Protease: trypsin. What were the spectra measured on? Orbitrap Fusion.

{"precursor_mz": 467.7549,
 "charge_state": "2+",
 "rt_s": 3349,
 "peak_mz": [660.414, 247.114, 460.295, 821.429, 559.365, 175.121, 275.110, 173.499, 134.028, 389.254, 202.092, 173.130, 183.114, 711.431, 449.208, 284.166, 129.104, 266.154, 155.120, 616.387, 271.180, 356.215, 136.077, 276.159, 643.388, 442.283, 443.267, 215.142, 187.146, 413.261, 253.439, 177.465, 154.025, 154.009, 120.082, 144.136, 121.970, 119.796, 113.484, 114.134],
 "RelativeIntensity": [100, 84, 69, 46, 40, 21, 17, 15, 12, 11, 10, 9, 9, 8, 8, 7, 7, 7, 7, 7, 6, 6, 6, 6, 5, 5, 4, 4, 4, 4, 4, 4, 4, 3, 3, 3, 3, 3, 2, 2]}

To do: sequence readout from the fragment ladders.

The precursor ion at m/z 467.7549 carries charge 2+, so its neutral mass is 933.495 Da.

y-ion ladder, read starting at the C-terminus, from H2O plus a proton (19.018):
y1 175.121: +156.103 = R
y3 389.254: +214.133 = a gap (could be L/I + T, in either order)
y4 460.295: +71.041 = A
y5 559.365: +99.070 = V
y6 660.414: +101.049 = T
y7 821.429: +161.015 = C(+58.01)
Remaining mass between the last y ion and MH+: 113.07 = L/I

These singly charged ions give only part of the sequence: LC[+58.0055]TVA{214.133}R. L is written for L/I.

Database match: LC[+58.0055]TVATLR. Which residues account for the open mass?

214.133 Da is TL, whose residues add up to 214.132.
Its calculated mass is 933.495 Da, and the precursor gives 933.495.

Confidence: very high, 99%
Labelled peaks: {"660.414": "y6+", "247.114": "a2+", "460.295": "y4+", "821.429": "y7+", "559.365": "y5+", "175.121": "y1+", "275.110": "b2+", "389.254": "y3+", "271.180": "y2-NH3+", "643.388": "y6-NH3+", "442.283": "y4-H2O+", "443.267": "y4-NH3+", "215.142": "internal TL", "187.146": "internal TL-CO"}